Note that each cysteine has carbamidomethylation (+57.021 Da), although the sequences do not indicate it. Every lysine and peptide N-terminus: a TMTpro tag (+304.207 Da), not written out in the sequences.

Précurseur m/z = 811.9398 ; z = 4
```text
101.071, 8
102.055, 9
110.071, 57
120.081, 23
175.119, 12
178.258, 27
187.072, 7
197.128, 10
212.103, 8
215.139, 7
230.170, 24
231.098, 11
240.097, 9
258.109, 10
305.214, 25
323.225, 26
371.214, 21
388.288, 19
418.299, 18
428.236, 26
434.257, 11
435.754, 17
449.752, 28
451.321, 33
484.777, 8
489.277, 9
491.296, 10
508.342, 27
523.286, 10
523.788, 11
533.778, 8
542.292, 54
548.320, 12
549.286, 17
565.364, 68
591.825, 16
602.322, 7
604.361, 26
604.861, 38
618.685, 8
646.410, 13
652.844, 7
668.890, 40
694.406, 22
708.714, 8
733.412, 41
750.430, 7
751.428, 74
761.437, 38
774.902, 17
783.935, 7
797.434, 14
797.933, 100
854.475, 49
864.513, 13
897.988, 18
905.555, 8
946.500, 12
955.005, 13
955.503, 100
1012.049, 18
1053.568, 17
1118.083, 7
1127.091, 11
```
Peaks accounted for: imm Q = 101.071, imm E = 102.055, int. GE = 187.072, int. LT-18 = 197.128, int. LT = 215.139, int. TE = 231.098, int. QE-18 = 240.097, int. QE = 258.109, cleaved tag = 305.214, b1 = 434.257, y1 = 451.321, b3^2+ = 491.296, y2 = 508.342, b4^2+ = 548.320, b2 = 549.286, y3 = 565.364, b5^2+ = 604.861, b6^2+ = 668.890, y4 = 694.406, b7^2+ = 733.412, y5 = 751.428, b8^2+ = 797.933, b9^2+ = 854.475, y6 = 864.513, b10^2+ = 897.988, b11-18^2+ = 946.500, b11^2+ = 955.503, b12^2+ = 1012.049, b13-18^2+ = 1053.568, b14-18^2+ = 1118.083, b14^2+ = 1127.091
Proposed sequence: EN[Deamidated]KNLQEEISDLTEQLGEGGK (confidence 98%)
PTMs: deamidation on N2; Molecular formula: C120[13C]21H233N29[15N]6O50; Calculated monoisotopic mass: 3243.7292 Da; Backbone bonds with an ion: 19 of 20; Protein: Myosin-6 (Myh6, Q02566); Neutral mass: 3243.730 Da

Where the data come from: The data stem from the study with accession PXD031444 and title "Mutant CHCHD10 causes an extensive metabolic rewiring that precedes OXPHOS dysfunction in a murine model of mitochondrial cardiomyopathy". Sample organism: Mus musculus. Sample details: material: heart. Protease: trypsin. Mass spectrometer Orbitrap Fusion Lumos, fragmentation HCD.